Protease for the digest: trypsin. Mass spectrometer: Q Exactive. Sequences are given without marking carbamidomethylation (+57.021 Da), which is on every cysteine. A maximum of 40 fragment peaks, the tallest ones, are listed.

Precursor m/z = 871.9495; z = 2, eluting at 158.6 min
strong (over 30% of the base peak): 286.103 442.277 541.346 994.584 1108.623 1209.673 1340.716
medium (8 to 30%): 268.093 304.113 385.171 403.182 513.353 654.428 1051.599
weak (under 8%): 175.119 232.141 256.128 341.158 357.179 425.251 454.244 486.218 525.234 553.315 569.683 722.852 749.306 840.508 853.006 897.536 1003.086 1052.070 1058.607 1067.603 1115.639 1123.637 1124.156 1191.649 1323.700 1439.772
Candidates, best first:
1. DSTVMTGGPGWIVPLGR (99%)
Mods: none
Chemical formula: C77H123N21O23S
Mass error: +1.3 ppm
Backbone bonds with an ion: 13 of 16
Peak identities: 175.119 is y(1)+ | 232.141 is y(2)+ | 286.103 is b(3)-H2O+ | 304.113 is b(3)+ | 341.158 is int PGW | 385.171 is b(4)-H2O+ | 403.182 is b(4)+ | 425.251 is y(4)-NH3+ | 442.277 is y(4)+ | 454.244 is int PGWI | 541.346 is y(5)+ | 553.315 is int PGWIV | 654.428 is y(6)+ | 749.306 is b(8)+ | 840.508 is y(7)+ | 897.536 is y(8)+ | 994.584 is y(9)+ | 1051.599 is y(10)+ | 1108.623 is y(11)+ | 1191.649 is y(12)-H2O+ | 1209.673 is y(12)+ | 1323.700 is y(13)-NH3+ | 1340.716 is y(13)+ | 1439.772 is y(14)+